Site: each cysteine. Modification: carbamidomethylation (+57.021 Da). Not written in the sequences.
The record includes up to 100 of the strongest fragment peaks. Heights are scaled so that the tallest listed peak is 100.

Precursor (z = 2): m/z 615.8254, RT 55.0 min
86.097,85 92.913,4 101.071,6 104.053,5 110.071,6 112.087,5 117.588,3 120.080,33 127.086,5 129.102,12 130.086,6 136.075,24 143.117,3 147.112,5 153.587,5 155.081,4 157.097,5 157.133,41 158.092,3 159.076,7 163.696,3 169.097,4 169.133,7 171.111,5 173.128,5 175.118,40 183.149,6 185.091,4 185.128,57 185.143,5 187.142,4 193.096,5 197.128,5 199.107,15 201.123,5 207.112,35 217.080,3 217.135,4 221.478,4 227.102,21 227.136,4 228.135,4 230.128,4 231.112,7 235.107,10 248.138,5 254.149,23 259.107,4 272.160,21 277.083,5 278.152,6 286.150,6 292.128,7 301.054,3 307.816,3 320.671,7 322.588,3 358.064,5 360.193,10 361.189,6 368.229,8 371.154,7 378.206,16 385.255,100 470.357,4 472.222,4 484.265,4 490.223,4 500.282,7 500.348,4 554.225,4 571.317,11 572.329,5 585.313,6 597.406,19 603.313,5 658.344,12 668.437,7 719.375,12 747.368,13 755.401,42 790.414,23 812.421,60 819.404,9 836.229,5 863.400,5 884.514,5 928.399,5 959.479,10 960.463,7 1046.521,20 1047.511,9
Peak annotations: y1 at 175.12; y3 at 385.26; y4 at 500.28; y5 at 571.32; y6 at 658.34; y7 at 755.40; y7++ at 378.21; y8 at 812.42; y10 at 1046.52; b2 at 185.13; b3 at 272.16; y1-NH3 at 158.09; y3-NH3 at 368.23; y6-H2O++ at 320.67; b3-H2O at 254.15; a2 at 157.13; int GP-CO at 127.09; int GP at 155.08; int PS-CO at 157.10; int AS at 159.08; int PS at 185.09; int SF-CO at 207.11; int SF at 235.11; int SFG at 292.13; int PSAD at 371.15; imm. L/I at 86.10; imm. R-NH3 at 112.09; imm. F at 120.08
Candidate: LASFGPSADPLR
Conf.: almost certain, 99%
Mods: none; Calculated monoisotopic mass: 1229.6404 Da; Error: -3.4 ppm; Explained intensity: 61%; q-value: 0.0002; Source protein: Geranylgeranyl pyrophosphate synthase, chloroplastic (GGPS, A0A0K2G8U0); Protein's organism: Nitrospira moscoviensis

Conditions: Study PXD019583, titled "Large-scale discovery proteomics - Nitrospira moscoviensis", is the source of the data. The origin of the sample is Nitrospira moscoviensis. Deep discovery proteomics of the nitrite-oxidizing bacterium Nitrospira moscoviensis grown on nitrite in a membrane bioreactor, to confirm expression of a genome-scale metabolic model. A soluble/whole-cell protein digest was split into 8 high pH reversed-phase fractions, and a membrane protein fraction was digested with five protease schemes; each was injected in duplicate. The enzyme used for digestion was trypsin. Run on Q Exactive.